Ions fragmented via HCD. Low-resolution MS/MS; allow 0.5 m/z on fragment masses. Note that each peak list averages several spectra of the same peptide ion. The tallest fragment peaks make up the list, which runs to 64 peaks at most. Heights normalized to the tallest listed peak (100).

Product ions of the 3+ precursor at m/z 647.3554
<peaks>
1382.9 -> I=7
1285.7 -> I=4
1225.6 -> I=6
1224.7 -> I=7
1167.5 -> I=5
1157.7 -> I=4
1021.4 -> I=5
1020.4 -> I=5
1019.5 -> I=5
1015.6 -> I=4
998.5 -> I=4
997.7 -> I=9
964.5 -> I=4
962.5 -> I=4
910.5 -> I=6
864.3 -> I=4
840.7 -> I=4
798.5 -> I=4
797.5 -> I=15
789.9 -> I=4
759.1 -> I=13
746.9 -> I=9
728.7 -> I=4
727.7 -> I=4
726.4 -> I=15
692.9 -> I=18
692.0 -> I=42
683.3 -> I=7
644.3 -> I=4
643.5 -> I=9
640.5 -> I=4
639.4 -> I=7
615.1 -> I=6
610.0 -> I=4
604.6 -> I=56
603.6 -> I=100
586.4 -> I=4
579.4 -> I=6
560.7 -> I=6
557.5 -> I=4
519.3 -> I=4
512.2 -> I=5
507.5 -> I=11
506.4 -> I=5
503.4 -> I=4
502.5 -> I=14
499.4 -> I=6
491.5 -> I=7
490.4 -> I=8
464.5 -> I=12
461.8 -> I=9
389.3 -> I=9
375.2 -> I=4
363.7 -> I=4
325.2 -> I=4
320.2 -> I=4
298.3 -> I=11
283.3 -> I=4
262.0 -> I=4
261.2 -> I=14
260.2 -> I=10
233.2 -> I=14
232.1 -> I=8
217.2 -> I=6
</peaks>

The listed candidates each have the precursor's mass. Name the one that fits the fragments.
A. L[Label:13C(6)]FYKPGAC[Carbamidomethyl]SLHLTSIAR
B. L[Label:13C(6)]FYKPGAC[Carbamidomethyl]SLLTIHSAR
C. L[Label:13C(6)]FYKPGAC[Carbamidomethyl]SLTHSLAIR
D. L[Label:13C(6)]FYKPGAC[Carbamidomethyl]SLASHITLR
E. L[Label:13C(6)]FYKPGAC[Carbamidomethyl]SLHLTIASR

The answer is D.

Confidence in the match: 0.99
Identified fragments:
320.2,y(5)++
389.3,y(3)
461.8,y(13)+++
490.4,y(9)-H2O++
499.4,y(9)++
502.5,y(4)
503.4,y(4) isotope
579.4,y(10)++
639.4,y(5)
643.5,y(12)++
692.0,y(13)++
726.4,y(6)
746.9,y(14)-H2O++
797.5,y(7)
798.5,y(7) isotope
910.5,y(8)
997.7,y(9)
998.5,y(9) isotope
1157.7,y(10)
1285.7,y(12)